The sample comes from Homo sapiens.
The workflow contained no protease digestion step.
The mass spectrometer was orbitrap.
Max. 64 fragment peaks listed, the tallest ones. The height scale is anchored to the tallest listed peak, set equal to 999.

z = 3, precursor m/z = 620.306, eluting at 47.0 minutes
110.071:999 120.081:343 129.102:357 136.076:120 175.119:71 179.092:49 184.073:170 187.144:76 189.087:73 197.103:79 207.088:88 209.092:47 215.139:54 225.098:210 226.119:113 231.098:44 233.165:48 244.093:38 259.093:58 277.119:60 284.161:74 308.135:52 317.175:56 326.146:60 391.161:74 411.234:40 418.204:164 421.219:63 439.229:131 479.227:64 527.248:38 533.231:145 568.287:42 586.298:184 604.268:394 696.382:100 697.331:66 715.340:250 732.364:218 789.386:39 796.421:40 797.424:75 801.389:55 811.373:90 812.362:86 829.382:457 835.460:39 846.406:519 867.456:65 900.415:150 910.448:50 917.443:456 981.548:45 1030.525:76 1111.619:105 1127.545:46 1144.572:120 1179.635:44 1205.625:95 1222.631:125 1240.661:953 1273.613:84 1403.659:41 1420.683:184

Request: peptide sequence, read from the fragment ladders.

Charge 3+ and m/z 620.306 put the neutral mass of the precursor at 1857.896 Da.

y-ion series, C-terminus onward, starting at 19.018 (water plus a proton):
y? 418.204: +399.186 = residues left unassigned
y? 533.231: +115.027 = D
y? 604.268: +71.037 = A
y? 732.364: +128.096 = K
y? 846.406: +114.042 = N
y? 917.443: +71.037 = A
y? 1030.525: +113.082 = L/I
y? 1144.572: +114.047 = N
y? 1273.613: +129.041 = E
y? 1420.683: +147.070 = F
Subtract the last y ion from the whole peptide (MH+): 438.22 = residues left unassigned

With a proton (1.007) as the starting point, the b ladder from the N-terminus reads:
b2 225.098: +224.091 = perhaps H + S (order unknown)
b3 326.146: +101.048 = T
b4 439.229: +113.083 = L/I
b5 586.298: +147.069 = F
b6 715.340: +129.042 = E
b7 829.382: +114.042 = N
b? 1127.545: +298.163 = residues left unassigned

That gives [gap 224.091]TLFENLANKAD[gap 399.186]; these steps do not settle the rest. L stands for leucine or isoleucine, which have the same mass.

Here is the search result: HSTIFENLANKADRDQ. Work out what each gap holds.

HS accounts for the 224.091 gap (calc. 224.091).
RDQ accounts for the 399.186 gap (calc. 399.187).
Whole peptide: calculated 1857.897 Da, measured 1857.896.

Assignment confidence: confident
What each peak is:
y3 418.204
y4 533.231
y5 604.268
y6 732.364
y7 846.406
y8 917.443
y9 1030.525
y10 1144.572
y11 1273.613
y12 1420.683
b2 225.098
b3 326.146
b4 439.229
b5 586.298
b6 715.340
b7 829.382
b10 1127.545
y2-H2O 244.093
y8-NH3 900.415
y12-NH3 1403.659
b2-H2O 207.088
b3-H2O 308.135
b4-H2O 421.219
b5-H2O 568.287
b6-H2O 697.331
b7-H2O 811.373
b7-NH3 812.362
a2 197.103
a4 411.234
a7 801.389
int. TI-CO 187.144
int. ST 189.087
int. TI 215.139
int. FE 277.119
int. FEN 391.161
Imm-H 110.071
Imm-F 120.081